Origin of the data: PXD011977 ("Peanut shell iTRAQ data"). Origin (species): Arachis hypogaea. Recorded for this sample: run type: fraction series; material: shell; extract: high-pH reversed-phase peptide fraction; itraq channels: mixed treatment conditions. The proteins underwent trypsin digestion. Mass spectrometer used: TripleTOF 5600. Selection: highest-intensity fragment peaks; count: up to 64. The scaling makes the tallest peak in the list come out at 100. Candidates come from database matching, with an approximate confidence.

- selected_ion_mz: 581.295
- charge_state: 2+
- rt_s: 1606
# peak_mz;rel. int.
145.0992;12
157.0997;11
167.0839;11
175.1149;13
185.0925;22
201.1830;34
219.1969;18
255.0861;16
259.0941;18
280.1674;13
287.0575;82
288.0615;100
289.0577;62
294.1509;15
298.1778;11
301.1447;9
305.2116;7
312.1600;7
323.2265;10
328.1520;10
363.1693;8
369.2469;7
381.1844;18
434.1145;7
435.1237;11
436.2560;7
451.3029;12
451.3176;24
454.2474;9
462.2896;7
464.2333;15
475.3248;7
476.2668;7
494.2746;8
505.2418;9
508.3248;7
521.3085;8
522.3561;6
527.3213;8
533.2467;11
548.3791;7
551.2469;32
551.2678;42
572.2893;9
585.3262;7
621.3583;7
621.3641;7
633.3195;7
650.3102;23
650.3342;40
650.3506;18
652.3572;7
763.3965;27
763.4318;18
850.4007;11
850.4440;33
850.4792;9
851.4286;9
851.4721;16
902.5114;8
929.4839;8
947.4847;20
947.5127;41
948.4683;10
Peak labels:
464.2333 → y4
551.2678 → y5 +S
650.3342 → y6 +V
763.4318 → y7 +L
850.4440 → y8 +S
947.4847 → y9 +P
312.1600 → b3 +(+42.01)-ATP
533.2467 → y5-H2O
633.3195 → y6-NH3
929.4839 → y9-H2O
294.1509 → b3-H2O
381.1844 → b4-H2O
494.2746 → b5-H2O
572.2893 → precursor-H2O^2
Leading candidate: (+42.01)-ATPSLVSSAMR
Confidence in the match: 99%
Not ruled out: nothing close
PTMs: acetylation on the N-terminus | Molecular formula: C48H84N14O17S | Residues whose order the peaks leave open: A1-T2, S8-R11